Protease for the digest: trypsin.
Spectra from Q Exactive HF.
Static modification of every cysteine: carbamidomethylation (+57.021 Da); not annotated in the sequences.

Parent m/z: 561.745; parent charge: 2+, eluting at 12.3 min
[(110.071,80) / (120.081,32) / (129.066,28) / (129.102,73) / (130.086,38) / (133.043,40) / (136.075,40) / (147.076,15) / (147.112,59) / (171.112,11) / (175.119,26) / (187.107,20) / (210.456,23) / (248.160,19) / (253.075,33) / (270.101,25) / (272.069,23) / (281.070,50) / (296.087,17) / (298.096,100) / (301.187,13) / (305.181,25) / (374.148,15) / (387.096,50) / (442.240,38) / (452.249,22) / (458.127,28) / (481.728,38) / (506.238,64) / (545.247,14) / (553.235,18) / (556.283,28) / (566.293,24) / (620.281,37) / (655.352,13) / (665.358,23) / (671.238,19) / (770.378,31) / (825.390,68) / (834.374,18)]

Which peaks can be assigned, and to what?
110.071 [Imm-H]; 120.081 [Imm-F]; 129.102 [y_1-H2O]; 130.086 [y_1-NH3]; 133.043 [a_1]; 147.112 [y_1]; 248.160 [y_2]; 270.101 [a_2]; 298.096 [b_2]; 305.181 [y_3]; 374.148 [CVN internal]; 452.249 [y_4]; 458.127 [b_3]; 481.728 [y_8²⁺]; 553.235 [parent-NH3²⁺]; 566.293 [y_5]; 665.358 [y_6]; 671.238 [b_5]; 825.390 [y_7]

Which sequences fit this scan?
CHCVNFGTK (99%)

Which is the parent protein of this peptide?
Cysteine and glycine-rich protein 1-like (LOC116306377, A0A6P8IYN5, Actinia tenebrosa), residues 67 to 75.